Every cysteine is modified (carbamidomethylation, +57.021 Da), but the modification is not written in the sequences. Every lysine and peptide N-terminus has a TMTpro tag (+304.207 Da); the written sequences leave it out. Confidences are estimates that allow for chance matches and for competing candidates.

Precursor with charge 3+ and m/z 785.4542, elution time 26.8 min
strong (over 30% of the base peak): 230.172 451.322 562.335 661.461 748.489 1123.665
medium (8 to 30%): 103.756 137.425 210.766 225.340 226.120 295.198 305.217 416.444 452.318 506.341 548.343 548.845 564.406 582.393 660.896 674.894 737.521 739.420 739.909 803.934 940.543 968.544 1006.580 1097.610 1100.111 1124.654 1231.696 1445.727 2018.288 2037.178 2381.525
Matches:
* KAEGEPQEESPLK [99%]
Chemical formula: C85[13C]21H175N19[15N]6O33
Theoretical neutral mass: 2353.3311 Da
Matched intensity: 57%
Backbone bonds with an ion: 8 of 12
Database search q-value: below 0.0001
Source protein: Bcl-2-associated transcription factor 1 (Bclaf1, Q8K019)
Residues: 168-180
Residues whose order the peaks leave open: A2-E5, P6-Q7
Annotated peaks:
ion	m/z
int. PQ	226.120
tag ion	305.217
y1	451.322
b5 2+	562.335
y2	564.406
y3	661.461
b7 2+	674.894
b1	737.521
b8 2+	739.420
y4	748.489
b9 2+	803.934
y6	1006.580
b5	1123.665
y8	1231.696

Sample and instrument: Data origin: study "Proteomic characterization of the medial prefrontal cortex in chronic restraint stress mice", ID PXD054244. This sample is of Mus musculus origin. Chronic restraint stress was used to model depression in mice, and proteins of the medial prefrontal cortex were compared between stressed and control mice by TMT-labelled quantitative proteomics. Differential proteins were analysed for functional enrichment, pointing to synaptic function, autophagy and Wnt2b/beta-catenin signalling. Recorded for this sample: material: medial prefrontal cortex. enzyme=trypsin. Instrument used: Orbitrap Fusion Lumos.